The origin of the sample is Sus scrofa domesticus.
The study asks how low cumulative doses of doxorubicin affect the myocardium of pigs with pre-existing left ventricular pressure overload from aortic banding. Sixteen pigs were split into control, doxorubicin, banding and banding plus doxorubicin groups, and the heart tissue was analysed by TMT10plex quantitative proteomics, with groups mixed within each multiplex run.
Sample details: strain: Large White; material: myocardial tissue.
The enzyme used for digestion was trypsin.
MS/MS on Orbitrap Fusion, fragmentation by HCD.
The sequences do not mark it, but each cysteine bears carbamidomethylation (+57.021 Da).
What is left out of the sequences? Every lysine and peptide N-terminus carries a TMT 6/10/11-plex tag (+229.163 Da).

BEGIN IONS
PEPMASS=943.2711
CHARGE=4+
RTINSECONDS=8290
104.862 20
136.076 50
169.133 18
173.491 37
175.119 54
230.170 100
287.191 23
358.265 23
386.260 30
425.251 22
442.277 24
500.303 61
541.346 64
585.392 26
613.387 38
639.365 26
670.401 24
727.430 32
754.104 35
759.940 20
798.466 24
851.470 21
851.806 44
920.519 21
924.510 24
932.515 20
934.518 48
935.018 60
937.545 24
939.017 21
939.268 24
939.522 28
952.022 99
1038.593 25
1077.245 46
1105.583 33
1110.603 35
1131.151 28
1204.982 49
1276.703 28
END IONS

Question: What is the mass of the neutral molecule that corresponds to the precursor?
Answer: 3769.055 Da [(m/z − 1.00728) × 4].

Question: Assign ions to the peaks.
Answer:
175.119 y1 +R
442.277 y4 +PVA
541.346 y5 +V
937.545 y9
1038.593 y10 +T
759.940 y14^2
952.022 y18^2
754.104 y19^3 +K
1276.703 y21^2 +YE
851.470 y21^3
287.191 b1 +G
386.260 b2 +V
500.303 b3 +N
613.387 b4 +I
670.401 b5 +G
727.430 b6 +G
798.466 b7 +A
1105.583 b10 +GSY
934.518 b14^2
1077.245 b27^3
425.251 y4-17
920.519 y9-17
924.510 b9-18
358.265 a2
585.392 a4
939.017 p-17^4
136.076 Y immonium
230.170 tag ion
851.806 y21^3 M+1
935.018 b14^2 M+1
939.268 p-17^4 M+1
939.522 p-17^4 M+2

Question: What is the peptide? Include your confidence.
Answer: GVNIGGAGSYIYEKPSAERPQVTGPIEVPVAR (prob. 0.99)

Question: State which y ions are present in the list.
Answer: y1, y4, y5, y9, y10, y14, y18, y19 and y21.

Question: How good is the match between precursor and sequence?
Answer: From the calculated m/z, 943.2715, an error of -0.4 ppm follows.

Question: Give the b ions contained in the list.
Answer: b1, b2, b3, b4, b5, b6, b7, b10, b14 and b27.

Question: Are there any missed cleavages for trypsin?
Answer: No, none.